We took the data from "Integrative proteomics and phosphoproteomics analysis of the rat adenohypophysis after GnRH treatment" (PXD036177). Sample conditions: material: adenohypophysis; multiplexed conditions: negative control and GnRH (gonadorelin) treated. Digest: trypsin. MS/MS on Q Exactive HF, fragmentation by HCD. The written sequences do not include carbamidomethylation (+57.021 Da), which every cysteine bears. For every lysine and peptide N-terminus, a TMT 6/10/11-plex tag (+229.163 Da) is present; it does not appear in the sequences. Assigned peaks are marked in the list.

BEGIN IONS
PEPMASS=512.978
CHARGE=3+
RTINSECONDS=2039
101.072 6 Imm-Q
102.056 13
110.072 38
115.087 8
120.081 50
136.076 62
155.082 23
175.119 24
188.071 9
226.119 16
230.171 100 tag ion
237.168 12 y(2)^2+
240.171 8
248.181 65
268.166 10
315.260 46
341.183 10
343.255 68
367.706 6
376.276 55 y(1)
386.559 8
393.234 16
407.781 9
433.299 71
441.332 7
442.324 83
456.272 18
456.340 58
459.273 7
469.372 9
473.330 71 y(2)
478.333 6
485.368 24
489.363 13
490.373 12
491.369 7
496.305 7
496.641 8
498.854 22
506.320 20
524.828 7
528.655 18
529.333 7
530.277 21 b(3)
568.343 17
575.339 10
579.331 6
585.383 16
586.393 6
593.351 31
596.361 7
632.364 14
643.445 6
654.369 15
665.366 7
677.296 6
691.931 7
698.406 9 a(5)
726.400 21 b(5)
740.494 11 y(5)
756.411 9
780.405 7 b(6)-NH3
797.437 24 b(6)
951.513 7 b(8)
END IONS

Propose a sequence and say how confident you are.
DQGPVAPGLPK
Confidence: 0.99

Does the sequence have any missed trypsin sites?
No missed sites.

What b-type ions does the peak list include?
b3, b5, b6 and b8.